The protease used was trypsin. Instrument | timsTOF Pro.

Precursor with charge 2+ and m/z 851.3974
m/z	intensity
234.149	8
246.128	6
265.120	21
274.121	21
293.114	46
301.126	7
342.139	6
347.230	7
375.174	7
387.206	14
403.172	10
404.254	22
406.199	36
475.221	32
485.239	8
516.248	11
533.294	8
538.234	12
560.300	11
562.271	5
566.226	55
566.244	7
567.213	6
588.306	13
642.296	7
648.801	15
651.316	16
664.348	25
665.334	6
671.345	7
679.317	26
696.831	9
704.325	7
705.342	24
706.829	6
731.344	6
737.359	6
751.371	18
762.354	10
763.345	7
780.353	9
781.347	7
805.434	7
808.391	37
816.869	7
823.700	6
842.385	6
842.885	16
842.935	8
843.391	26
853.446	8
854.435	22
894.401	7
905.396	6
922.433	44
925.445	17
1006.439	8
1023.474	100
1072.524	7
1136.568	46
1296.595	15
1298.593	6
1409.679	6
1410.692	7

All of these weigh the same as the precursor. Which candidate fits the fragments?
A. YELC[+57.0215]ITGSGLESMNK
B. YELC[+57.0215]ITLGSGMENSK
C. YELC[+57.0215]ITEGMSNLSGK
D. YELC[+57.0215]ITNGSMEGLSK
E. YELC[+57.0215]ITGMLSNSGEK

D
A count of matched b and y ions gives 12 for A, 13 for B, 13 for C, 19 for D and 12 for E.

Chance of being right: 99%
Peak assignments: 234.149 y(2) | 347.230 y(3) | 404.254 y(4) | 533.294 y(5) | 751.371 y(7) | 808.391 y(8) | 922.433 y(9) | 1023.474 y(10) | 1136.568 y(11) | 1296.595 y(12) | 648.801 y(12)^2+ | 1409.679 y(13) | 705.342 y(13)^2+ | 293.114 b(2) | 406.199 b(3) | 566.226 b(4) | 679.317 b(5) | 780.353 b(6) | 894.401 b(7) | 905.396 y(9)-NH3 | 1006.439 y(10)-NH3 | 696.831 y(13)-NH3^2+ | 762.354 b(6)-H2O | 265.120 a(2) | 538.234 a(4) | 651.316 a(5) | 842.385 prec-H2O^2+ | 842.885 prec-NH3^2+ | 246.128 int(LC[+57.0215]-CO) | 274.121 int(LC[+57.0215]) | 387.206 int(LC[+57.0215]I) | 516.248 int(ELC[+57.0215]I) | 843.391 prec-NH3^2+ isotope | 1410.692 y(13) isotope